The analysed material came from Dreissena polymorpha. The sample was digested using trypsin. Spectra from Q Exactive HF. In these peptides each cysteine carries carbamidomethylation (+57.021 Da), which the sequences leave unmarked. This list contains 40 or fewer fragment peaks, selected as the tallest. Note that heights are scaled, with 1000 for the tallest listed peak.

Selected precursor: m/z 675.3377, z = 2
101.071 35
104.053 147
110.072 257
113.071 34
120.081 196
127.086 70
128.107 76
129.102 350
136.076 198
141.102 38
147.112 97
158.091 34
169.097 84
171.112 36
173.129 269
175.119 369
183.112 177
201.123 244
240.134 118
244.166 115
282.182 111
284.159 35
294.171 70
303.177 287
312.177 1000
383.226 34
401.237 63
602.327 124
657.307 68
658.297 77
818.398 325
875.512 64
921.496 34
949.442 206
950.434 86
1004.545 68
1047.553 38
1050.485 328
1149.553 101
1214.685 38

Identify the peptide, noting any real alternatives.
VTVTMSEALDGAR - confident, 99%

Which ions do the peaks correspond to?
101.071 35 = unassigned
104.053 147 = immonium M
110.072 257 = unassigned
113.071 34 = unassigned
120.081 196 = unassigned
127.086 70 = unassigned
128.107 76 = unassigned
129.102 350 = unassigned
136.076 198 = unassigned
141.102 38 = unassigned
147.112 97 = unassigned
158.091 34 = y_1-NH3
169.097 84 = unassigned
171.112 36 = unassigned
173.129 269 = a_2
175.119 369 = y_1
183.112 177 = b_2-H2O
201.123 244 = b_2
240.134 118 = unassigned
244.166 115 = unassigned
282.182 111 = b_3-H2O
284.159 35 = unassigned
294.171 70 = unassigned
303.177 287 = y_3
312.177 1000 = unassigned
383.226 34 = b_4-H2O
401.237 63 = b_4
602.327 124 = y_6
657.307 68 = unassigned
658.297 77 = unassigned
818.398 325 = y_8
875.512 64 = unassigned
921.496 34 = unassigned
949.442 206 = y_9
950.434 86 = unassigned
1004.545 68 = unassigned
1047.553 38 = unassigned
1050.485 328 = y_10
1149.553 101 = y_11
1214.685 38 = unassigned

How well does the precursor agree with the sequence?
Computed m/z 675.3401, giving -3.6 ppm error.

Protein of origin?
Ig-like domain-containing protein (DPMN_144091, A0A9D4GHN1), residues 176 to 188.

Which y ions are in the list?
y1, y3, y6, y8, y9, y10 and y11.